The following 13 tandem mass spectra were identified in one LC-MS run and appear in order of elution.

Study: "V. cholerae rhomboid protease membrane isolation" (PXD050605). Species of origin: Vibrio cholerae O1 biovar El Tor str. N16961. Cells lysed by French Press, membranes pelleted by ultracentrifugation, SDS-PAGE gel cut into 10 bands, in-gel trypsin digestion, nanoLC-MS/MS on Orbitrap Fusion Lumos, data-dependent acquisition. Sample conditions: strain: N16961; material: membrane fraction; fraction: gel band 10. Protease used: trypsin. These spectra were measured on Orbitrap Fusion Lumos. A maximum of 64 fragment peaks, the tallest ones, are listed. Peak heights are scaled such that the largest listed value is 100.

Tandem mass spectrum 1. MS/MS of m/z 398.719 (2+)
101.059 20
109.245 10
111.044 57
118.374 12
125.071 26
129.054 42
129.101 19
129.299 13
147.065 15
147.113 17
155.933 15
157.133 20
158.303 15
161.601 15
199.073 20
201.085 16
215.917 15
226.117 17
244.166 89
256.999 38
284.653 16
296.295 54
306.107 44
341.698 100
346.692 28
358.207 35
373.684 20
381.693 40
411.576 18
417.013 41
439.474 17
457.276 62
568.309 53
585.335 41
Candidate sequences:
1. NPQVNPK (very high, 99%)
PTMs: none
Formula: C34H57N11O11
Explained intensity: 39%
Bonds covered: 6 of 6
Protein's organism: Vibrio cholerae
Marked peaks:
101.059 20 none
109.245 10 none
111.044 57 none
118.374 12 none
125.071 26 none
129.054 42 none
129.101 19 y1-H2O
129.299 13 none
147.065 15 none
147.113 17 y1
155.933 15 none
157.133 20 none
158.303 15 none
161.601 15 none
199.073 20 none
201.085 16 none
215.917 15 none
226.117 17 none
244.166 89 y2
256.999 38 none
284.653 16 none
296.295 54 none
306.107 44 none
341.698 100 y6^2
346.692 28 none
358.207 35 y3
373.684 20 none
381.693 40 none
411.576 18 none
417.013 41 none
439.474 17 none
457.276 62 y4
568.309 53 y5-NH3
585.335 41 y5

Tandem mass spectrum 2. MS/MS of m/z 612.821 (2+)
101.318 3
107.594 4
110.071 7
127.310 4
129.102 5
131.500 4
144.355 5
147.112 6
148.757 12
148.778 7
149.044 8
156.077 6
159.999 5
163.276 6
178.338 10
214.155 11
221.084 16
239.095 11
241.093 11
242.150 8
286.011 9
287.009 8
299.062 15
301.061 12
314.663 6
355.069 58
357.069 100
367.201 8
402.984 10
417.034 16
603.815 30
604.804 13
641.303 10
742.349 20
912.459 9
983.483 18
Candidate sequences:
1. QLAAVTHENGGK (high, 90%)
PTMs: none
Formula: C51H85N17O18
Explained intensity: 27%
Bonds covered: 5 of 11
Protein's organism: Vibrio cholerae
Marked peaks:
101.318 3 none
107.594 4 none
110.071 7 imm. H
127.310 4 none
129.102 5 y1-H2O
131.500 4 none
144.355 5 none
147.112 6 y1
148.757 12 none
148.778 7 none
149.044 8 none
156.077 6 none
159.999 5 none
163.276 6 none
178.338 10 none
214.155 11 a2
221.084 16 none
239.095 11 none
241.093 11 none
242.150 8 b2
286.011 9 none
287.009 8 none
299.062 15 none
301.061 12 none
314.663 6 none
355.069 58 none
357.069 100 none
367.201 8 b4-NH3
402.984 10 none
417.034 16 none
603.815 30 precursor-H2O^2
604.804 13 none
641.303 10 y6
742.349 20 y7
912.459 9 y9
983.483 18 y10

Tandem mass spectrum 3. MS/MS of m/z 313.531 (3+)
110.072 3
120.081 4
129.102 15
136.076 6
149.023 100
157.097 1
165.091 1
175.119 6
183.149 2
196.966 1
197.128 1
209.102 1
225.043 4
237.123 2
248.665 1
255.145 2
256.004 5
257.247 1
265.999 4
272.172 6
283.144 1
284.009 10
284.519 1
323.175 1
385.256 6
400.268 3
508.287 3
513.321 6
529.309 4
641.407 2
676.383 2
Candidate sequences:
1. SPIKPLQR (high, 90%)
PTMs: none
Formula: C42H75N13O11
Explained intensity: 8%
Bonds covered: 4 of 7
Protein's organism: Vibrio cholerae
Marked peaks:
110.072 3 none
120.081 4 none
129.102 15 none
136.076 6 none
149.023 100 none
157.097 1 a2
165.091 1 none
175.119 6 y1
183.149 2 none
196.966 1 none
197.128 1 none
209.102 1 none
225.043 4 none
237.123 2 none
248.665 1 none
255.145 2 none
256.004 5 none
257.247 1 none
265.999 4 none
272.172 6 none
283.144 1 none
284.009 10 none
284.519 1 y7^3
323.175 1 none
385.256 6 none
400.268 3 none
508.287 3 none
513.321 6 y4
529.309 4 none
641.407 2 y5
676.383 2 none

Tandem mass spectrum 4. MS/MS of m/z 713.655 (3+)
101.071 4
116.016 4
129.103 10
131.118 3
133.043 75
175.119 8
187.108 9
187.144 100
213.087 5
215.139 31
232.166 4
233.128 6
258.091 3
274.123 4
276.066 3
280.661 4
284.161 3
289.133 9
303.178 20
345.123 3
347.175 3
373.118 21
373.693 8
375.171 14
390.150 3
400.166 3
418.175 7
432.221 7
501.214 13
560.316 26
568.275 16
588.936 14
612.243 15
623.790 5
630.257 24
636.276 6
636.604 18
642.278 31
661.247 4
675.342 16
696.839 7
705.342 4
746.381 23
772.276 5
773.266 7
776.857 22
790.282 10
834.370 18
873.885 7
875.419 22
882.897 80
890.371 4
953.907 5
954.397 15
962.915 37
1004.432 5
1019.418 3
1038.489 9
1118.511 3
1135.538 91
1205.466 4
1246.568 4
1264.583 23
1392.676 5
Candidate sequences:
1. TLC[Carbamidomethyl]PDC[Carbamidomethyl]KEPYEADKEQR (very high, 99%)
PTMs: carbamidomethylation on C3 and carbamidomethylation on C6
Formula: C88H139N25O33S2
Explained intensity: 87%
Bonds covered: 15 of 16
Protein's organism: Vibrio cholerae
Marked peaks:
101.071 4 imm. Q
116.016 4 none
129.103 10 none
131.118 3 none
133.043 75 imm. C(cam)
175.119 8 y1
187.108 9 none
187.144 100 a2
213.087 5 PD internal
215.139 31 b2
232.166 4 none
233.128 6 none
258.091 3 C[Carbamidomethyl]P internal
274.123 4 LC[Carbamidomethyl] internal
276.066 3 DC[Carbamidomethyl] internal
280.661 4 y4^2
284.161 3 none
289.133 9 C[Carbamidomethyl]K internal
303.178 20 y2
345.123 3 none
347.175 3 a3
373.118 21 C[Carbamidomethyl]PD internal
373.693 8 y6^2
375.171 14 b3
390.150 3 none
400.166 3 C[Carbamidomethyl]KE-H2O internal
418.175 7 C[Carbamidomethyl]KE internal
432.221 7 y3
501.214 13 PDC[Carbamidomethyl]K internal
560.316 26 y4
568.275 16 y9^2
588.936 14 y14^3
612.243 15 none
623.790 5 y10-H2O^2
630.257 24 PDC[Carbamidomethyl]KE internal
636.276 6 none
636.604 18 none
642.278 31 y15^3
661.247 4 none
675.342 16 y5
696.839 7 y11^2
705.342 4 none
746.381 23 y6
772.276 5 none
773.266 7 none
776.857 22 y12^2
790.282 10 none
834.370 18 y13^2
873.885 7 y14-H2O^2
875.419 22 y7
882.897 80 y14^2
890.371 4 none
953.907 5 y15-H2O^2
954.397 15 y15-NH3^2
962.915 37 y15^2
1004.432 5 none
1019.418 3 none
1038.489 9 y8
1118.511 3 y9-NH3
1135.538 91 y9
1205.466 4 none
1246.568 4 y10-H2O
1264.583 23 y10
1392.676 5 y11

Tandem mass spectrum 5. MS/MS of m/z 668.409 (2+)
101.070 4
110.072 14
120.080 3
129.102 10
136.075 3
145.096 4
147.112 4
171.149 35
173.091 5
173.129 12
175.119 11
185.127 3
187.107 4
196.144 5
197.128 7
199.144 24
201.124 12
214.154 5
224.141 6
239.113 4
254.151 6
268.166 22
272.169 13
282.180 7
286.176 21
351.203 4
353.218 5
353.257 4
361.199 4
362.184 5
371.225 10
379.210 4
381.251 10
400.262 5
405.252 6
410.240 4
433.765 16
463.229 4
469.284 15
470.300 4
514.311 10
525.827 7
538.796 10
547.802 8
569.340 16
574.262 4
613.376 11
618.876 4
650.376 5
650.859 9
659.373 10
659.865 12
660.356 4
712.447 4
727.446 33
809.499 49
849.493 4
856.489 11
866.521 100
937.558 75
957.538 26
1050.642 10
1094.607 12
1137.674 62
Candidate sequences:
1. VVSLAGPVVNKPR (very high, 99%)
PTMs: none
Formula: C60H106N18O16
Explained intensity: 70%
Bonds covered: 12 of 12
Protein's organism: Vibrio cholerae
Marked peaks:
101.070 4 none
110.072 14 none
120.080 3 none
129.102 10 none
136.075 3 none
145.096 4 none
147.112 4 none
171.149 35 a2
173.091 5 none
173.129 12 SL-CO internal
175.119 11 y1
185.127 3 LA internal
187.107 4 VS internal
196.144 5 none
197.128 7 PV internal
199.144 24 b2
201.124 12 SL internal
214.154 5 none
224.141 6 none
239.113 4 none
254.151 6 GPV internal
268.166 22 b3-H2O
272.169 13 y2
282.180 7 none
286.176 21 b3
351.203 4 none
353.218 5 GPVV internal
353.257 4 none
361.199 4 none
362.184 5 none
371.225 10 none
379.210 4 none
381.251 10 b4-H2O
400.262 5 y3
405.252 6 y7^2
410.240 4 PVVN internal
433.765 16 y8^2
463.229 4 none
469.284 15 y9^2
470.300 4 b5
514.311 10 y4
525.827 7 y10^2
538.796 10 none
547.802 8 none
569.340 16 y11^2
574.262 4 none
613.376 11 y5
618.876 4 y12^2
650.376 5 none
650.859 9 none
659.373 10 none
659.865 12 none
660.356 4 none
712.447 4 y6
727.446 33 none
809.499 49 y7
849.493 4 y8-NH3
856.489 11 none
866.521 100 y8
937.558 75 y9
957.538 26 none
1050.642 10 y10
1094.607 12 none
1137.674 62 y11

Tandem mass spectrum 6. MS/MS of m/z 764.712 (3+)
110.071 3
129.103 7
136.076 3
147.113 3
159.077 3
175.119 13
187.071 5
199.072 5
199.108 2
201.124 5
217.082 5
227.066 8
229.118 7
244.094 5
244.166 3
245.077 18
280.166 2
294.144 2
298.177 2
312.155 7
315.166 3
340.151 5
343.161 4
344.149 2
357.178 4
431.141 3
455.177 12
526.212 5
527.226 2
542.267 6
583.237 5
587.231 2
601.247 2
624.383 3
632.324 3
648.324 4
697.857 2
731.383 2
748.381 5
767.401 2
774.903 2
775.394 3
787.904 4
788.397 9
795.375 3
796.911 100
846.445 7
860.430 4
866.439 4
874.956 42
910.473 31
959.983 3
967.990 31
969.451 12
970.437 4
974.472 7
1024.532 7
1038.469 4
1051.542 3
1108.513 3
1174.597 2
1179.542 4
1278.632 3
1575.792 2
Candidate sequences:
1. EDIDAGVPTVVARPNSEHTER (very high, 99%)
PTMs: none
Formula: C95H154N30O36
Explained intensity: 80%
Bonds covered: 11 of 20
Protein's organism: Vibrio cholerae
Marked peaks:
110.071 3 imm. H
129.103 7 none
136.076 3 none
147.113 3 none
159.077 3 DA-CO internal
175.119 13 y1
187.071 5 DA internal
199.072 5 none
199.108 2 PT internal
201.124 5 TV internal
217.082 5 a2
227.066 8 b2-H2O
229.118 7 DI internal
244.094 5 DAG internal
244.166 3 none
245.077 18 b2
280.166 2 VPT-H2O internal
294.144 2 none
298.177 2 VPT internal
312.155 7 none
315.166 3 none
340.151 5 b3-H2O
343.161 4 DAGV internal
344.149 2 none
357.178 4 IDAG internal
431.141 3 none
455.177 12 b4-H2O
526.212 5 b5-H2O
527.226 2 none
542.267 6 y4
583.237 5 b6-H2O
587.231 2 none
601.247 2 b6
624.383 3 PTVVAR internal
632.324 3 none
648.324 4 y11^2
697.857 2 y12^2
731.383 2 none
748.381 5 y13^2
767.401 2 none
774.903 2 none
775.394 3 none
787.904 4 y14-H2O^2
788.397 9 y14-NH3^2
795.375 3 none
796.911 100 y14^2
846.445 7 y15^2
860.430 4 none
866.439 4 y16-NH3^2
874.956 42 y16^2
910.473 31 y17^2
959.983 3 none
967.990 31 y18^2
969.451 12 none
970.437 4 none
974.472 7 none
1024.532 7 y19^2
1038.469 4 none
1051.542 3 none
1108.513 3 y9-NH3
1174.597 2 none
1179.542 4 y10-NH3
1278.632 3 y11-NH3
1575.792 2 y14-NH3

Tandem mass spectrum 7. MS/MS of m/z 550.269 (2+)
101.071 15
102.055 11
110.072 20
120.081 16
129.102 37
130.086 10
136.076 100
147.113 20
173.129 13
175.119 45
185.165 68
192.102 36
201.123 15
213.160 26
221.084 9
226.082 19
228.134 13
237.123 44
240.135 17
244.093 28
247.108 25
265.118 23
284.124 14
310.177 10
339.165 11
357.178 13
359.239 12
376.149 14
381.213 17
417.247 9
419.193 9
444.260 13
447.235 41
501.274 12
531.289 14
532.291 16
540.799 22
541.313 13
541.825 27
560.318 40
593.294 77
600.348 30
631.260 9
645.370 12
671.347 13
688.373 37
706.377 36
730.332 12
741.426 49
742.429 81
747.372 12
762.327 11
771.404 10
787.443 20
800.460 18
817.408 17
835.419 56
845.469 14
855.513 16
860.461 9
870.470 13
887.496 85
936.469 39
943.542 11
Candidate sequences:
1. YTELPDAYK (very high, 99%)
PTMs: none
Formula: C51H74N10O17
Explained intensity: 37%
Bonds covered: 7 of 8
Protein's organism: Vibrio cholerae
Marked peaks:
101.071 15 none
102.055 11 imm. E
110.072 20 none
120.081 16 none
129.102 37 y1-H2O
130.086 10 y1-NH3
136.076 100 imm. Y
147.113 20 y1
173.129 13 none
175.119 45 none
185.165 68 none
192.102 36 none
201.123 15 none
213.160 26 none
221.084 9 none
226.082 19 none
228.134 13 none
237.123 44 a2
240.135 17 none
244.093 28 none
247.108 25 b2-H2O
265.118 23 b2
284.124 14 PDA internal
310.177 10 y2
339.165 11 none
357.178 13 none
359.239 12 none
376.149 14 b3-H2O
381.213 17 y3
417.247 9 none
419.193 9 none
444.260 13 none
447.235 41 none
501.274 12 none
531.289 14 none
532.291 16 none
540.799 22 none
541.313 13 none
541.825 27 none
560.318 40 none
593.294 77 y5
600.348 30 none
631.260 9 none
645.370 12 none
671.347 13 none
688.373 37 y6-H2O
706.377 36 y6
730.332 12 none
741.426 49 none
742.429 81 none
747.372 12 none
762.327 11 none
771.404 10 none
787.443 20 none
800.460 18 none
817.408 17 y7-H2O
835.419 56 y7
845.469 14 none
855.513 16 none
860.461 9 none
870.470 13 none
887.496 85 none
936.469 39 y8
943.542 11 none
Probable co-eluting peptide: QDLPLSPTAR/2 at m/z 549.30, with 175.119 -> y1, 244.093 -> b2, 357.178 -> b3, 444.260 -> y4, 531.289 -> y5, 741.426 -> y7

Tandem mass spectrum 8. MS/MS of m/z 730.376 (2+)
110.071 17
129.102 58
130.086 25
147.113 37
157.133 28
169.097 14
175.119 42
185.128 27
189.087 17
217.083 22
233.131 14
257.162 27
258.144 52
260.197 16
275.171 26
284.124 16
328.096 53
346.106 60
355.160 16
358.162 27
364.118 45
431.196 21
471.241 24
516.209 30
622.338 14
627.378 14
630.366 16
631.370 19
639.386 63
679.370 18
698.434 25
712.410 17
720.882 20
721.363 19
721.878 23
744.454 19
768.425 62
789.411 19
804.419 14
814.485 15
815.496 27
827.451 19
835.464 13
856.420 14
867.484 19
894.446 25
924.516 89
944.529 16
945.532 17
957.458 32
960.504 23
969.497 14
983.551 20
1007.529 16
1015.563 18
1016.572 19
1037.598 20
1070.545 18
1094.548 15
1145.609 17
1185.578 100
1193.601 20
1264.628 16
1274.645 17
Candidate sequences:
1. SELDRLNELDQK (very high, 99%)
PTMs: none
Formula: C60H102N18O24
Explained intensity: 30%
Bonds covered: 6 of 11
Protein's organism: Vibrio cholerae
Marked peaks:
110.071 17 none
129.102 58 y1-H2O
130.086 25 y1-NH3
147.113 37 y1
157.133 28 none
169.097 14 none
175.119 42 none
185.128 27 none
189.087 17 a2
217.083 22 b2
233.131 14 none
257.162 27 y2-H2O
258.144 52 y2-NH3
260.197 16 none
275.171 26 y2
284.124 16 none
328.096 53 none
346.106 60 none
355.160 16 none
358.162 27 ELD internal
364.118 45 none
431.196 21 none
471.241 24 none
516.209 30 none
622.338 14 y10^2
627.378 14 none
630.366 16 none
631.370 19 none
639.386 63 none
679.370 18 none
698.434 25 none
712.410 17 none
720.882 20 none
721.363 19 precursor-H2O^2
721.878 23 none
744.454 19 none
768.425 62 none
789.411 19 none
804.419 14 none
814.485 15 none
815.496 27 none
827.451 19 none
835.464 13 none
856.420 14 none
867.484 19 none
894.446 25 none
924.516 89 none
944.529 16 none
945.532 17 none
957.458 32 b8
960.504 23 none
969.497 14 none
983.551 20 none
1007.529 16 none
1015.563 18 y8
1016.572 19 y8 M+1
1037.598 20 none
1070.545 18 b9
1094.548 15 none
1145.609 17 none
1185.578 100 b10
1193.601 20 none
1264.628 16 none
1274.645 17 none

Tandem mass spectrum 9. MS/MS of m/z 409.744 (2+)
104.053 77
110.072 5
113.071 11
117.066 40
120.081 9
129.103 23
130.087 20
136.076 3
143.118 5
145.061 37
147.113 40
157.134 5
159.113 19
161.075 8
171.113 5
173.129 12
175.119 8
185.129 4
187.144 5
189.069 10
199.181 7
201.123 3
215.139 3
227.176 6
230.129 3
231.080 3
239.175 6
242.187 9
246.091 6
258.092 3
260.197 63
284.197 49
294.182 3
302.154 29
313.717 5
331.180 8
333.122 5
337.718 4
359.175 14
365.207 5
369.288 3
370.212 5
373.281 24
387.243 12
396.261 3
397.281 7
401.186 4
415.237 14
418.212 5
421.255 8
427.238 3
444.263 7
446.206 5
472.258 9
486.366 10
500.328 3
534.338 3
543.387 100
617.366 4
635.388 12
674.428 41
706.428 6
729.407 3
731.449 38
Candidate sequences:
1. SGMGLILK (very high, 99%)
PTMs: none
Formula: C36H67N9O10S
Explained intensity: 77%
Bonds covered: 7 of 7
Protein's organism: Vibrio cholerae
Marked peaks:
104.053 77 imm. M
110.072 5 none
113.071 11 none
117.066 40 a2
120.081 9 none
129.103 23 y1-H2O
130.087 20 y1-NH3
136.076 3 none
143.118 5 GL-CO internal
145.061 37 b2
147.113 40 y1
157.134 5 none
159.113 19 none
161.075 8 GM-CO internal
171.113 5 GL internal
173.129 12 none
175.119 8 none
185.129 4 none
187.144 5 none
189.069 10 GM internal
199.181 7 LI-CO internal
201.123 3 none
215.139 3 none
227.176 6 LI internal
230.129 3 none
231.080 3 none
239.175 6 none
242.187 9 y2-H2O
246.091 6 GMG internal
258.092 3 b3-H2O
260.197 63 y2
284.197 49 GLI internal
294.182 3 none
302.154 29 MGL internal
313.717 5 none
331.180 8 none
333.122 5 b4
337.718 4 y6^2
359.175 14 GMGL internal
365.207 5 none
369.288 3 none
370.212 5 none
373.281 24 y3
387.243 12 none
396.261 3 none
397.281 7 GLIL internal
401.186 4 none
415.237 14 MGLI internal
418.212 5 a5
421.255 8 none
427.238 3 none
444.263 7 none
446.206 5 b5
472.258 9 none
486.366 10 y4
500.328 3 none
534.338 3 none
543.387 100 y5
617.366 4 none
635.388 12 none
674.428 41 y6
706.428 6 none
729.407 3 none
731.449 38 y7

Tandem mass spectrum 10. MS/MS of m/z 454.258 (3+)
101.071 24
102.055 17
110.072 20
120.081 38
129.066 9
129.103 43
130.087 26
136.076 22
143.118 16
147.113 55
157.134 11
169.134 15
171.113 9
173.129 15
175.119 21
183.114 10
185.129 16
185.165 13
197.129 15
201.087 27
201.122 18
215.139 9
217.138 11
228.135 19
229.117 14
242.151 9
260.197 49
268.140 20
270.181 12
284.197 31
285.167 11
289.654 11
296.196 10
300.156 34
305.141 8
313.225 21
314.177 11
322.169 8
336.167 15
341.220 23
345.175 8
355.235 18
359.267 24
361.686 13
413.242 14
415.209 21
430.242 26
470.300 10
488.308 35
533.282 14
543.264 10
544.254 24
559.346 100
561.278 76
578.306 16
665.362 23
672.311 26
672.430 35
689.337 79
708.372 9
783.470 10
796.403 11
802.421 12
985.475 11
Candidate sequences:
1. QRFEQLAEVIK (very high, 99%)
PTMs: none
Formula: C61H101N17O18
Explained intensity: 67%
Bonds covered: 8 of 10
Protein's organism: Vibrio cholerae
Marked peaks:
101.071 24 a1
102.055 17 imm. E
110.072 20 none
120.081 38 imm. F
129.066 9 none
129.103 43 y1-H2O
130.087 26 y1-NH3
136.076 22 none
143.118 16 none
147.113 55 y1
157.134 11 LA-CO internal
169.134 15 none
171.113 9 none
173.129 15 none
175.119 21 none
183.114 10 none
185.129 16 LA internal
185.165 13 none
197.129 15 none
201.087 27 AE internal
201.122 18 EV-CO internal
215.139 9 none
217.138 11 none
228.135 19 none
229.117 14 EV internal
242.151 9 QL internal
260.197 49 y2
268.140 20 b2-NH3
270.181 12 none
284.197 31 none
285.167 11 b2
289.654 11 none
296.196 10 none
300.156 34 AEV internal
305.141 8 none
313.225 21 none
314.177 11 none
322.169 8 none
336.167 15 b5-H2O^2
341.220 23 none
345.175 8 b5^2
355.235 18 none
359.267 24 y3
361.686 13 none
413.242 14 LAEV internal
415.209 21 b3-NH3
430.242 26 none
470.300 10 y4-H2O
488.308 35 y4
533.282 14 a4
543.264 10 b4-H2O
544.254 24 b4-NH3
559.346 100 y5
561.278 76 b4
578.306 16 none
665.362 23 none
672.311 26 b5-NH3
672.430 35 y6
689.337 79 b5
708.372 9 none
783.470 10 none
796.403 11 none
802.421 12 b6
985.475 11 b8-NH3

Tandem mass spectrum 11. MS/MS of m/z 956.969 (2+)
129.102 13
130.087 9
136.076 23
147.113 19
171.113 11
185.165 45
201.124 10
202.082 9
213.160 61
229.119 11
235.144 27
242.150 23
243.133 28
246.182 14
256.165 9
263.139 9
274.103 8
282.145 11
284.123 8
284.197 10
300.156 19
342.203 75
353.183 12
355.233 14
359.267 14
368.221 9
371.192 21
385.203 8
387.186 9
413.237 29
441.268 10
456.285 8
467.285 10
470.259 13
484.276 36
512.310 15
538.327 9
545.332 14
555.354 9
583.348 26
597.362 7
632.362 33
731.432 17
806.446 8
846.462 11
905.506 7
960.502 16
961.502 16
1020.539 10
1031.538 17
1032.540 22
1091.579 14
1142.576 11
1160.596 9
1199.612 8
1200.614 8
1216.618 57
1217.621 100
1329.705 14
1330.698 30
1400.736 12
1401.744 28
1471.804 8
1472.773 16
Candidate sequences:
1. YVSNSGDVADVAQEAFIK (high, 90%)
PTMs: none
Formula: C84H129N21O30
Explained intensity: 12%
Bonds covered: 6 of 17
Protein's organism: Vibrio cholerae
Marked peaks:
129.102 13 y1-H2O
130.087 9 y1-NH3
136.076 23 imm. Y
147.113 19 y1
171.113 11 none
185.165 45 none
201.124 10 none
202.082 9 none
213.160 61 none
229.119 11 none
235.144 27 a2
242.150 23 none
243.133 28 none
246.182 14 none
256.165 9 none
263.139 9 b2
274.103 8 none
282.145 11 none
284.123 8 none
284.197 10 none
300.156 19 none
342.203 75 none
353.183 12 none
355.233 14 none
359.267 14 none
368.221 9 none
371.192 21 none
385.203 8 none
387.186 9 none
413.237 29 none
441.268 10 none
456.285 8 none
467.285 10 none
470.259 13 none
484.276 36 none
512.310 15 none
538.327 9 none
545.332 14 none
555.354 9 none
583.348 26 none
597.362 7 none
632.362 33 none
731.432 17 none
806.446 8 y7
846.462 11 none
905.506 7 y8
960.502 16 none
961.502 16 none
1020.539 10 y9
1031.538 17 none
1032.540 22 none
1091.579 14 y10
1142.576 11 none
1160.596 9 none
1199.612 8 none
1200.614 8 none
1216.618 57 none
1217.621 100 none
1329.705 14 none
1330.698 30 none
1400.736 12 none
1401.744 28 none
1471.804 8 none
1472.773 16 none
Probable co-eluting peptide: VLEVAAIGQANDVSGELVK/2 at m/z 956.52, with 213.160 -> b2, 246.182 -> y2, 342.203 -> b3, 359.267 -> y3, 512.310 -> b5, 545.332 -> y5, 583.348 -> b6, 632.362 -> y6, 731.432 -> y7, 846.462 -> y8, 960.502 -> y9, 1031.538 -> y10, 1216.618 -> y12, 1329.705 -> y13, 1400.736 -> y14

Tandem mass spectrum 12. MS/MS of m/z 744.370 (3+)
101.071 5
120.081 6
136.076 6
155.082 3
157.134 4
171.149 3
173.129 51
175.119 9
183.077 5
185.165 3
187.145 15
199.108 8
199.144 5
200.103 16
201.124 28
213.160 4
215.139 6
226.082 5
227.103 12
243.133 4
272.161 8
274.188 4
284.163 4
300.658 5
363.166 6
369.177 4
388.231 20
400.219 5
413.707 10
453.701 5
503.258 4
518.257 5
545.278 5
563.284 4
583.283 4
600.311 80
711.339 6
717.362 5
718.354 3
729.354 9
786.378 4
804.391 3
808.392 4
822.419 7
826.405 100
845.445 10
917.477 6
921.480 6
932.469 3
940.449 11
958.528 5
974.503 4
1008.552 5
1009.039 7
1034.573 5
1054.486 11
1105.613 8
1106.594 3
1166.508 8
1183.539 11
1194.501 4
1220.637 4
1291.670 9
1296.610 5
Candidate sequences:
1. SIAQYATSLIENNPEPDNVR (very high, 99%)
PTMs: none
Formula: C95H151N27O35
Explained intensity: 75%
Bonds covered: 15 of 19
Protein's organism: Vibrio cholerae
Marked peaks:
101.071 5 imm. Q
120.081 6 none
136.076 6 imm. Y
155.082 3 none
157.134 4 none
171.149 3 none
173.129 51 a2
175.119 9 y1
183.077 5 none
185.165 3 none
187.145 15 none
199.108 8 PE-CO internal
199.144 5 none
200.103 16 AQ internal
201.124 28 b2
213.160 4 none
215.139 6 IE-CO internal
226.082 5 none
227.103 12 PE internal
243.133 4 IE internal
272.161 8 b3
274.188 4 y2
284.163 4 none
300.658 5 y5^2
363.166 6 AQY internal
369.177 4 none
388.231 20 y3
400.219 5 b4
413.707 10 y7^2
453.701 5 none
503.258 4 y4
518.257 5 none
545.278 5 b5-H2O
563.284 4 b5
583.283 4 y5-NH3
600.311 80 y5
711.339 6 y6-H2O
717.362 5 b7-H2O
718.354 3 none
729.354 9 y6
786.378 4 none
804.391 3 b8-H2O
808.392 4 y7-H2O
822.419 7 none
826.405 100 y7
845.445 10 none
917.477 6 b9-H2O
921.480 6 none
932.469 3 none
940.449 11 y8
958.528 5 none
974.503 4 none
1008.552 5 none
1009.039 7 none
1034.573 5 none
1054.486 11 y9
1105.613 8 none
1106.594 3 none
1166.508 8 y10-NH3
1183.539 11 y10
1194.501 4 none
1220.637 4 none
1291.670 9 none
1296.610 5 y11

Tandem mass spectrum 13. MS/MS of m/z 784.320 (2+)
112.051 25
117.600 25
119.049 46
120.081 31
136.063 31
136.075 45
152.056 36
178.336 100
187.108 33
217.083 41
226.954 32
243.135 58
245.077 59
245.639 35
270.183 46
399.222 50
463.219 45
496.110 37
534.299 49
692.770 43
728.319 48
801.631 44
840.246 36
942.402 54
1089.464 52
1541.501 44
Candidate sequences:
1. DESFFDVYTEC[Carbamidomethyl]R (high, 90%)
PTMs: carbamidomethylation on C11
Formula: C68H94N16O25S
Explained intensity: 25%
Bonds covered: 3 of 11
Protein's organism: Vibrio cholerae
Marked peaks:
112.051 25 none
117.600 25 none
119.049 46 none
120.081 31 imm. F
136.063 31 none
136.075 45 imm. Y
152.056 36 none
178.336 100 none
187.108 33 none
217.083 41 a2
226.954 32 none
243.135 58 none
245.077 59 b2
245.639 35 none
270.183 46 none
399.222 50 none
463.219 45 none
496.110 37 none
534.299 49 none
692.770 43 none
728.319 48 none
801.631 44 none
840.246 36 none
942.402 54 y7
1089.464 52 y8
1541.501 44 none